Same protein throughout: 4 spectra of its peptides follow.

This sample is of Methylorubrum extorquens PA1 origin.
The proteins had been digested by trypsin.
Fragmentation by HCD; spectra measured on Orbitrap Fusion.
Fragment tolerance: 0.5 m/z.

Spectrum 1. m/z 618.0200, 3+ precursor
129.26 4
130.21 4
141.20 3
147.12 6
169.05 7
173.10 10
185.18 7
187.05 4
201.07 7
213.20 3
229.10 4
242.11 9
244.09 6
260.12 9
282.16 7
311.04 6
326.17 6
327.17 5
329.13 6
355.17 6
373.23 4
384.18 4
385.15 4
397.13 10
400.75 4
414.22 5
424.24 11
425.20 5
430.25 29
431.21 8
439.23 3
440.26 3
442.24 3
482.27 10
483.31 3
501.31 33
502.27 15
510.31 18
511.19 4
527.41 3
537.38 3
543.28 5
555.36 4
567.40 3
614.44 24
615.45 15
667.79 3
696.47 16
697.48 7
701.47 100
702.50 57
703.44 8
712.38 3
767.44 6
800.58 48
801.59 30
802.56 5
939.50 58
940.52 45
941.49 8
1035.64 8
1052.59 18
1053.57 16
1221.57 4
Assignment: APIDIGEAGDIVSIAGLLK
ID confidence: 0.99
Peak annotations: 147.12 is y1, 260.12 is y2, 373.23 is y3, 430.25 is y4, 501.31 is y5, 614.44 is y6, 701.47 is y7, 800.58 is y8, 400.75 is y8 2+, 543.28 is y11 2+, 169.05 is b2, 282.16 is b3, 397.13 is b4, 510.31 is b5, 696.47 is b7, 767.44 is b8, 939.50 is b10, 1052.59 is b11, 242.11 is y2-H2O, 141.20 is a2, 482.27 is a5, 431.21 is y4 iso1, 511.19 is b5 iso1, 697.48 is b7 iso1, 702.50 is y7 iso1, 801.59 is y8 iso1

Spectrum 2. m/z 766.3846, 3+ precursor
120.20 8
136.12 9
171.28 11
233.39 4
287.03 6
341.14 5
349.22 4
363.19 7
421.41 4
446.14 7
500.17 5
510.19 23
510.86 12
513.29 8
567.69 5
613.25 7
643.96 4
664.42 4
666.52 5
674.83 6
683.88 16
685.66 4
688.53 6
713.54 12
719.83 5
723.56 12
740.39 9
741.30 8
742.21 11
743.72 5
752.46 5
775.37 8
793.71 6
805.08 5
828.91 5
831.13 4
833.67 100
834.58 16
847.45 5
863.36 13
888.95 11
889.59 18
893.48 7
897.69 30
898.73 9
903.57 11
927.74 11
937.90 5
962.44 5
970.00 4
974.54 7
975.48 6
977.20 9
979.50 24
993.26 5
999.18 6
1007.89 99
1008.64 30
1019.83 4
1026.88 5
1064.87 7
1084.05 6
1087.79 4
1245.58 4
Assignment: GLIGYQGELMTDTRGTAIMNR
ID confidence: 0.99
Peak annotations: 510.19 is y9 2+, 683.88 is y12 2+, 740.39 is y13 2+, 805.08 is y14 2+, 833.67 is y15 2+, 897.69 is y16 2+, 1007.89 is y18 2+, 341.14 is b4, 847.45 is b16 2+, 903.57 is a9, 171.28 is b2 or b4 2+, 136.12 is Y immonium

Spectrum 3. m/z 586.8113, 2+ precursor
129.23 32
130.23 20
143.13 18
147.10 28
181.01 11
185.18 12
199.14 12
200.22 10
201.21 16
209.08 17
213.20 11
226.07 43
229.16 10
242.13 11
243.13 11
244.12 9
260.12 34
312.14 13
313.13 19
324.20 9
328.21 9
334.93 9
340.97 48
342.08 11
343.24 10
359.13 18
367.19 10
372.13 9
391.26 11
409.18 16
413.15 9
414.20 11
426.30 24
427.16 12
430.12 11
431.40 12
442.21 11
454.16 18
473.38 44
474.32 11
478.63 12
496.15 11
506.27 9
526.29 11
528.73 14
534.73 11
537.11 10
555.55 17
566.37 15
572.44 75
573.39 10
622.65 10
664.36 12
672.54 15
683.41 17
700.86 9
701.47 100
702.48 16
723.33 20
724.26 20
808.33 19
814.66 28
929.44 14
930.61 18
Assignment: ENDLEVNVLK
ID confidence: 0.99
Peak annotations: 147.10 is y1, 260.12 is y2, 473.38 is y4, 572.44 is y5, 701.47 is y6, 814.66 is y7, 929.44 is y8, 359.13 is b3, 129.23 is y1-H2O, 226.07 is b2-H2O, 454.16 is b4-H2O, 683.41 is b6-NH3 or y6-H2O, 474.32 is y4 iso1, 573.39 is y5 iso1, 702.48 is y6 iso1

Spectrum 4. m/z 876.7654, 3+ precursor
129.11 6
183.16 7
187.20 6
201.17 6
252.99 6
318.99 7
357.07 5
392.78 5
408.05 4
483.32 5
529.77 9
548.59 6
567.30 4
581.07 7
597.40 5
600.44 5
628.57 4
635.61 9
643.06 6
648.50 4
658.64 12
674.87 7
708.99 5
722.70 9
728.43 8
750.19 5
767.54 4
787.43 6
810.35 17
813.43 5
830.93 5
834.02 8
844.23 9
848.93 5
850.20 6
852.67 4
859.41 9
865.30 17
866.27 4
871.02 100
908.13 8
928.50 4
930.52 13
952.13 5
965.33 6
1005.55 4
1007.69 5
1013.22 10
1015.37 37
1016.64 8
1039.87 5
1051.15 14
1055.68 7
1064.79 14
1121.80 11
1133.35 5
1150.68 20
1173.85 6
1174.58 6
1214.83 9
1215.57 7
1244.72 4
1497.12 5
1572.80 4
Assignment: EAEGNVTLKIEEAADKDSFYVSGR
ID confidence: 0.99
Peak annotations: 318.99 is y3, 581.07 is y5, 930.52 is y8, 529.77 is y9 2+, 1244.72 is y11, 658.64 is y12 2+, 722.70 is y13 2+, 787.43 is y14 2+, 844.23 is y15 2+, 1015.37 is y18 2+, 1064.79 is y19 2+, 1121.80 is y20 2+, 1214.83 is y22 2+, 810.35 is y22 3+, 201.17 is b2, 850.20 is b16 2+, 183.16 is b2-H2O, 871.02 is parent-H2O 3+

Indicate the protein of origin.
Large ribosomal subunit assembly factor BipA (typA, A0A1S1P7R4).

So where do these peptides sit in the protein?
APIDIGEAGDIVSIAGLLK (262-280), EAEGNVTLKIEEAADKDSFYVSGR (337-360), GLIGYQGELMTDTRGTAIMNR (447-467), ENDLEVNVLK (529-538).

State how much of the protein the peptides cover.
Together they cover 74 out of 608 residues (12%).